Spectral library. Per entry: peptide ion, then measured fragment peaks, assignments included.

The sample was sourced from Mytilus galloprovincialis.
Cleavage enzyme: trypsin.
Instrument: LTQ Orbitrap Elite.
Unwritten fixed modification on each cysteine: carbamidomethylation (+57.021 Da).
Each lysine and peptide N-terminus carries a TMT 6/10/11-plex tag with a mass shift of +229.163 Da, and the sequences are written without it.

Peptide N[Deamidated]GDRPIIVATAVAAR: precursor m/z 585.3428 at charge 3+
110.071 <9%>
112.087 <11%> immonium R-NH3
115.086 <12%>
120.081 <12%>
136.075 <6%>
143.117 <6%>
158.093 <16%> y1-NH3
175.119 <63%> y1
183.149 <18%>
185.164 <6%>
226.118 <8%>
229.130 <12%> y2-NH3
230.170 <36%> cleaved tag
248.180 <21%>
251.247 <51%>
257.255 <56%>
259.274 <57%>
261.268 <65%>
273.212 <6%>
300.166 <7%> y3-NH3
345.197 <40%> b1
402.219 <6%> b2
424.250 <8%>
487.296 <6%> y5
517.245 <20%> b3
534.271 <12%>
588.346 <23%> y6
631.324 <10%>
656.320 <58%> b4-NH3
659.383 <50%> y7
758.452 <61%> y8
838.456 <12%>
866.454 <27%> b6-NH3
871.537 <44%> y9
979.532 <6%> b7-NH3
984.612 <11%> y10
994.465 <6%>
1011.484 <16%>
1081.672 <100%> y11
1518.645 <6%>
Posterior probability: 0.98